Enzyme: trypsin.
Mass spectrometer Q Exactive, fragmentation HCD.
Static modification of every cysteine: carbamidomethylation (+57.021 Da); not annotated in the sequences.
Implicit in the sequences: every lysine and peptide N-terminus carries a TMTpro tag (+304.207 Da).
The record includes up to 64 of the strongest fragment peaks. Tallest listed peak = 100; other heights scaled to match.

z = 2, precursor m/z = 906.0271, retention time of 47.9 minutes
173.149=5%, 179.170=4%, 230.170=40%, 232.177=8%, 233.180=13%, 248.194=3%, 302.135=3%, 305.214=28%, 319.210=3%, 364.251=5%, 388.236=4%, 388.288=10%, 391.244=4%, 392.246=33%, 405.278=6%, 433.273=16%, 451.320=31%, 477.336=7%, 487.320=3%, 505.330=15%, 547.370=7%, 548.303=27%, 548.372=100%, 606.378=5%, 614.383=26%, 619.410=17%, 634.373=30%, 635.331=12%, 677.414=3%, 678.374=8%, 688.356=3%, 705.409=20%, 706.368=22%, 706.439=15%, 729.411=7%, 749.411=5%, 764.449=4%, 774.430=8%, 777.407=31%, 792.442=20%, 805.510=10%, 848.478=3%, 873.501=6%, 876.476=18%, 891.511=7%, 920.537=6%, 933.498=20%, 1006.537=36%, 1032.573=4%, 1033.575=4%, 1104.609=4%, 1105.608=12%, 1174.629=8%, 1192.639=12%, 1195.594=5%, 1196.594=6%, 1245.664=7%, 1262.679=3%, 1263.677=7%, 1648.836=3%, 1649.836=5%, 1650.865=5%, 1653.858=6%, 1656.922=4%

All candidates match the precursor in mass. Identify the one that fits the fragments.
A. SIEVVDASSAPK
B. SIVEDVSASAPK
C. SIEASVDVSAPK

(C)

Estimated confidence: 99%
Peaks accounted for: 302.135 = internal SVD, 305.214 = intact tag, 364.251 = a1, 392.246 = b1, 451.320 = y1, 477.336 = a2, 487.320 = b2-H2O, 505.330 = b2, 548.372 = y2, 606.378 = a3, 619.410 = y3, 634.373 = b3, 677.414 = a4, 705.409 = b4, 706.439 = y4, 764.449 = a5, 774.430 = b5-H2O, 792.442 = b5, 805.510 = y5, 873.501 = b6-H2O, 891.511 = b6, 920.537 = y6, 1006.537 = b7, 1105.608 = b8, 1174.629 = b9-H2O, 1192.639 = b9, 1245.664 = b10-H2O, 1263.677 = b10
Further peaks fit a co-eluting peptide: QDSAAVGFDYK, charge 2, m/z 904.99; its peaks: 548.303 = b2, 614.383 = y2, 635.331 = b3, 706.368 = b4, 729.411 = y3, 777.407 = b5, 876.476 = b6, 933.498 = b7, 1032.573 = y6, 1195.594 = b9